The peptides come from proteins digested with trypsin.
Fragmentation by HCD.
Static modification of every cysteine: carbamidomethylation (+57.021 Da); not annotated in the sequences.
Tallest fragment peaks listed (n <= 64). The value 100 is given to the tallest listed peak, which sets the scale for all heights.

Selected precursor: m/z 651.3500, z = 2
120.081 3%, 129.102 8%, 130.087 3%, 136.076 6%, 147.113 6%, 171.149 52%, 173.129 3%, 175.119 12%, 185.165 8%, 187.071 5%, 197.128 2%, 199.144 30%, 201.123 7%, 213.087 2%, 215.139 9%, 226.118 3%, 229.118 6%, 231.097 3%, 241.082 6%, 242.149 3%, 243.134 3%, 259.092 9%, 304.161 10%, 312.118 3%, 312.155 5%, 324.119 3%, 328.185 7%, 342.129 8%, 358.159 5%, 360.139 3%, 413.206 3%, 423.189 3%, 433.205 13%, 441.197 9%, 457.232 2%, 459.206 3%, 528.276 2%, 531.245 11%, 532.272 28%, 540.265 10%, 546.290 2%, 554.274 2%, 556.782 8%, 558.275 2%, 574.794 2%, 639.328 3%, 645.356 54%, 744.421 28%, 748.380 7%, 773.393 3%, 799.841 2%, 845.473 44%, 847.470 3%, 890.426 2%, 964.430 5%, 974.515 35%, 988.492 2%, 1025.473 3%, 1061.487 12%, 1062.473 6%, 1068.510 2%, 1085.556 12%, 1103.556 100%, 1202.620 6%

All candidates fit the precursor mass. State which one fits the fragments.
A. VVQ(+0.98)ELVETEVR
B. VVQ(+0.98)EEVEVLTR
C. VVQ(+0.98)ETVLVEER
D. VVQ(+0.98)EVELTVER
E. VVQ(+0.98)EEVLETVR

Which one? C, VVQ(+0.98)ETVLVEER.

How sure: 99%
Peak annotations: a2 (171.149), internal TV-CO (173.129), y1 (175.119), b2 (199.144), internal TV (201.123), internal ET-H2O (213.087), internal VQ(+0.98) (229.118), internal ET (231.097), internal Q(+0.98)E-H2O (241.082), internal Q(+0.98)E (259.092), y2 (304.161), b3 (328.185), internal Q(+0.98)ET-H2O (342.129), internal VQ(+0.98)E (358.159), internal Q(+0.98)ET (360.139), y3 (433.205), b4 (457.232), internal VQ(+0.98)ET (459.206), y4 (532.272), b5-H2O (540.265), b5 (558.275), b6-H2O (639.328), y5 (645.356), y6 (744.421), y7 (845.473), y8 (974.515), y9-H2O (1085.556), y9 (1103.556), y10 (1202.620)